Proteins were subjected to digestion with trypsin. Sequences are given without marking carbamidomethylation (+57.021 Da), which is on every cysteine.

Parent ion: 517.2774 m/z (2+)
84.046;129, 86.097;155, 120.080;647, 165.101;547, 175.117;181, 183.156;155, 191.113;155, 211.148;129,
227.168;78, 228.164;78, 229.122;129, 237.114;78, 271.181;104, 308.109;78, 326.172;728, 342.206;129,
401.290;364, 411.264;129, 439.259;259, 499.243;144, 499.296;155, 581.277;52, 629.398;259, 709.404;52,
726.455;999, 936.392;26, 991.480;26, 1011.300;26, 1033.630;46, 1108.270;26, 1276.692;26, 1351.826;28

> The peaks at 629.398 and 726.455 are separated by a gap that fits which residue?
The spacing comes out at 97.057. That corresponds to proline (P), residue mass 97.053.

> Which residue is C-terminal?
Arginine, written R.

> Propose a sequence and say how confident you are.
FCPLDLIR
Match confidence: high
Lower-ranked matches: nothing close

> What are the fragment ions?
86.097  L/I immonium
120.080  F immonium
175.117  y1
211.148  internal PL
229.122  internal LD
271.181  y2-NH3
308.109  b2
326.172  internal PLD
342.206  internal LDL
401.290  y3
439.259  internal PLDL
499.296  y4-NH3
629.398  y5
726.455  y6

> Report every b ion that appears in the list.
b2.

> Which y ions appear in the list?
y1, y3, y5 and y6.

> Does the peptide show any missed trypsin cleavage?
None were missed.